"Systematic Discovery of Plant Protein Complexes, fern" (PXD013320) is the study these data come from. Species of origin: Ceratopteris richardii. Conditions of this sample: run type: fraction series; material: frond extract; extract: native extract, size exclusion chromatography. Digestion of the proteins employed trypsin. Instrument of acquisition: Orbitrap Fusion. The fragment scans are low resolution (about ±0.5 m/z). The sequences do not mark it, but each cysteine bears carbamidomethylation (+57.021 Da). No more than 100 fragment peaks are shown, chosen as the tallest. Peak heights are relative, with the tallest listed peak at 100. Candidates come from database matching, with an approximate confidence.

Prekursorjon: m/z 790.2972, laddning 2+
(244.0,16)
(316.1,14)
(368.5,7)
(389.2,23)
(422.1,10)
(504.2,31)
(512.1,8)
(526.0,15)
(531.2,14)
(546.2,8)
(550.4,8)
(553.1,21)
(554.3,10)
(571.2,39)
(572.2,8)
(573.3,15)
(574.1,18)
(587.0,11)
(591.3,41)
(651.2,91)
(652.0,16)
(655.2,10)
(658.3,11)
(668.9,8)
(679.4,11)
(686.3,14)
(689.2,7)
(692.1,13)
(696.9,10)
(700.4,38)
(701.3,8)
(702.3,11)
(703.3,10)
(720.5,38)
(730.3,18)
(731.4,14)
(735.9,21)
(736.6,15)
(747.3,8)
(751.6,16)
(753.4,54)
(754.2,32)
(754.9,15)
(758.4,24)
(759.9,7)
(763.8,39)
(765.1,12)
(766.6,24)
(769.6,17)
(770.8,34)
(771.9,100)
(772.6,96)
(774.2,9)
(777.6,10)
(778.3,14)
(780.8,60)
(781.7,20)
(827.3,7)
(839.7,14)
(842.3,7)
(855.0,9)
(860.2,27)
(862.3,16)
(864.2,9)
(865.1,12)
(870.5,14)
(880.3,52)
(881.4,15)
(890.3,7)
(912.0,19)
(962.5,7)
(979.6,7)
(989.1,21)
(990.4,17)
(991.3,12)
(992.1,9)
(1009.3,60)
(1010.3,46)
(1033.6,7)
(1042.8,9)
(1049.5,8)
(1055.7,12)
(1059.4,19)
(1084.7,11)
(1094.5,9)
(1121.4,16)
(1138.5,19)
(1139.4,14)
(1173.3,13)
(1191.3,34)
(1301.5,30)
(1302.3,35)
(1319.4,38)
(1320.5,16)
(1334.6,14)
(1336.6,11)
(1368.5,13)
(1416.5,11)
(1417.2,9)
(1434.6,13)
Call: YDYEECESDGANK
Confidence: 0.99
Mods: only the fixed ones
Elemental formula: C64H90N16O29S
Intensity explained: 35%
Bonds covered: 10 of 12
From protein: phosphoglucomutase (alpha-D-glucose-1,6-bisphosphate-dependent) (KP509_23G070000, A0A8T2S3I0)
Observed mass: 1578.580 Da
Order taken from the database: G10-A11, N12-K13
Interpreted peaks: 651.2 (y11++); 1009.3 (y9); 880.3 (y8); 1010.3 (y9 isotope); 591.3 (y6); 571.2 (b4); 1319.4 (b11); 720.5 (y7); 1191.3 (b9); 504.2 (y5); 1301.5 (y11); 860.2 (b6); 389.2 (y4); 553.1 (b4-H2O); 1138.5 (y10); 244.0 (y2-NH3); 1320.5 (b11 isotope); 862.3 (y8-H2O); 881.4 (y8 isotope); 1139.4 (y10 isotope); 1173.3 (b9-H2O); 1416.5 (y12); 572.2 (b4 isotope); 842.3 (b6-H2O)